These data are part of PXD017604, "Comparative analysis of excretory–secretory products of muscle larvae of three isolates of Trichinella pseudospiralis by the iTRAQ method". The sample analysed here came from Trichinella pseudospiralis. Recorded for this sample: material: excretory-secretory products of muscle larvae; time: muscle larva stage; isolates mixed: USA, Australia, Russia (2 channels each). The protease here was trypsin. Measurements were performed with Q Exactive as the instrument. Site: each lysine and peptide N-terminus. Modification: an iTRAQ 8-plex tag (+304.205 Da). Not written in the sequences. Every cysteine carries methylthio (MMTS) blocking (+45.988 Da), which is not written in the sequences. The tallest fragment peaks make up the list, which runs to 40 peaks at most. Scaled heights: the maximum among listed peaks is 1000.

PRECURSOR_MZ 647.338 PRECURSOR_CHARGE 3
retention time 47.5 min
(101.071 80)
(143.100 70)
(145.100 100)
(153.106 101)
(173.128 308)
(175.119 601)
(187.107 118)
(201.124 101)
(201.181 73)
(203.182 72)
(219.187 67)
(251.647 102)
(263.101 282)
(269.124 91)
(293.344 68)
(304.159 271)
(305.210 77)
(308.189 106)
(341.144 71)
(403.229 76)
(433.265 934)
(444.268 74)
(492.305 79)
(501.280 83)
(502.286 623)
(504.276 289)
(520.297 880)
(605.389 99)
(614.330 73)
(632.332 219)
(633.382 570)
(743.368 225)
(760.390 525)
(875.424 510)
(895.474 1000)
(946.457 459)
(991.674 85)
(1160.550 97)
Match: QSIFDVADQQTVER (very high)
PTMs: only the fixed ones
Molecular formula: C76[13C]7H134N23[15N]O29
Theoretical neutral mass: 1938.9954 Da
Matched intensity: 87%
Backbone bonds with an ion: 13 of 13
Observed mass: 1938.992 Da
Cleavage: one end was not made by the enzyme
Order not shown by the fragments: none
Ion assignments: 895.474 b5, 433.265 b1, 520.297 b2, 502.286 b2-H2O, 175.119 y1, 633.382 b3, 760.390 y6, 875.424 y7, 946.457 y8, 173.128 internal SI-CO, 504.276 y4, 263.101 internal FD, 304.159 y2, 743.368 y6-NH3, 632.332 y5, 201.124 internal SI, 605.389 a3, 1160.550 y10, 101.071 immonium Q, 492.305 a2, 305.210 intact tag, 403.229 y3, 614.330 y5-H2O